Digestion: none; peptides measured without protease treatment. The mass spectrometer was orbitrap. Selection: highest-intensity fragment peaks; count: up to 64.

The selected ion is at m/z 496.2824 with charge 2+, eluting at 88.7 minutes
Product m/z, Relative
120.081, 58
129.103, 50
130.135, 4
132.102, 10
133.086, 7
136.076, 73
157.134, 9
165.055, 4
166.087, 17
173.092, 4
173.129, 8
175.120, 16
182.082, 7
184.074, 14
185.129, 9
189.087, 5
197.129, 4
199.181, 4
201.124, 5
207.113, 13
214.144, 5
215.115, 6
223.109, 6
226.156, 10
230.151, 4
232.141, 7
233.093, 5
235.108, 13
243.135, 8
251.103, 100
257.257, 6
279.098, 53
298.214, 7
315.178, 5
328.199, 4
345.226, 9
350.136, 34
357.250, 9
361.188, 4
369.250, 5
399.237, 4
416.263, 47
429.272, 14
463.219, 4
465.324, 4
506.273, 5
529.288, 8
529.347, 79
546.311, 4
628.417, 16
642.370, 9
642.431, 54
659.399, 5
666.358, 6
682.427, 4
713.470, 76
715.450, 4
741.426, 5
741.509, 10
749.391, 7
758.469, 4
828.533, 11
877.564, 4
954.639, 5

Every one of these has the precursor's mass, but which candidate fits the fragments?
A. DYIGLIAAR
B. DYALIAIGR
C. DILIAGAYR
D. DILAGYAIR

B - DYALIAIGR. How many b and y ions does each candidate match? 3 for A, 10 for B, 1 for C and 1 for D.

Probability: 0.99
Peak identities: [(251.103, "a2"), (529.347, "y5"), (713.470, "y7"), (136.076, "imm. Y"), (642.431, "y6"), (279.098, "b2"), (416.263, "y4"), (350.136, "b3"), (175.120, "y1"), (207.113, "internal-YA-CO"), (235.108, "internal-YA"), (157.134, "internal-AL-CO"), (185.129, "internal-AL"), (345.226, "y3"), (232.141, "y2"), (298.214, "internal-ALI"), (215.115, "y2-NH3"), (369.250, "internal-ALIA"), (328.199, "y3-NH3"), (399.237, "y4-NH3"), (463.219, "b4")]